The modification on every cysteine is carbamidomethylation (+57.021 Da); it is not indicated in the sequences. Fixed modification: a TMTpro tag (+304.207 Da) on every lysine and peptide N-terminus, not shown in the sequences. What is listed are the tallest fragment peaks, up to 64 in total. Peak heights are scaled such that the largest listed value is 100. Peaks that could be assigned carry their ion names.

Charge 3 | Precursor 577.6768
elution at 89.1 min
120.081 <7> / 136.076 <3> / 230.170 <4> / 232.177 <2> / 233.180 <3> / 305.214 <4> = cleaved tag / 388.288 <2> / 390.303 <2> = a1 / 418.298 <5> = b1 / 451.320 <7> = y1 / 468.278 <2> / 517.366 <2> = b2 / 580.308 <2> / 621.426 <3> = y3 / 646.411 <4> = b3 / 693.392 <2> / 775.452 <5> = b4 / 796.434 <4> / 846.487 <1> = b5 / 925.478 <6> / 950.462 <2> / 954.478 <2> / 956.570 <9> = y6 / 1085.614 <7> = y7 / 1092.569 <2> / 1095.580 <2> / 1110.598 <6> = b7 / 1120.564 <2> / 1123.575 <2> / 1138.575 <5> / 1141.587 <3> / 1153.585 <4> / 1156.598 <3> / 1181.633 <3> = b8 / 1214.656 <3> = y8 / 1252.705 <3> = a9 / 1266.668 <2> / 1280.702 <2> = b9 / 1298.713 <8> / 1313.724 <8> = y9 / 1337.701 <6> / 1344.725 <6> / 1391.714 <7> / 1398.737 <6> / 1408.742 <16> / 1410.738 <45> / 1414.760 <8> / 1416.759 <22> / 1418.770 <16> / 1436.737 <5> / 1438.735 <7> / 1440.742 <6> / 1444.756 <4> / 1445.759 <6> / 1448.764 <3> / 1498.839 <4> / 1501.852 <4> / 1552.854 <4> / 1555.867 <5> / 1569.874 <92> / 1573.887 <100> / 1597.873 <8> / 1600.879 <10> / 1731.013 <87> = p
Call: IVEEALEAVK + a sodium ion in place of a proton (+21.982 Da) (site open) 40%

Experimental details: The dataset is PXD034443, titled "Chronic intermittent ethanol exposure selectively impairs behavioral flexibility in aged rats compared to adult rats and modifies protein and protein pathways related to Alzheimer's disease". The sample material stems from Rattus norvegicus. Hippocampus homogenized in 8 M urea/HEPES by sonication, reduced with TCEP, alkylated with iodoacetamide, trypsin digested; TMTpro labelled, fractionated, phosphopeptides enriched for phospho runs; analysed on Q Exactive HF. Conditions of this sample: material: hippocampus; time: aged (70 weeks old at start); tmt mix: ethanol gavage and water gavage rats; fraction: 24. Peptides were generated by digestion with trypsin. Measured on Q Exactive HF.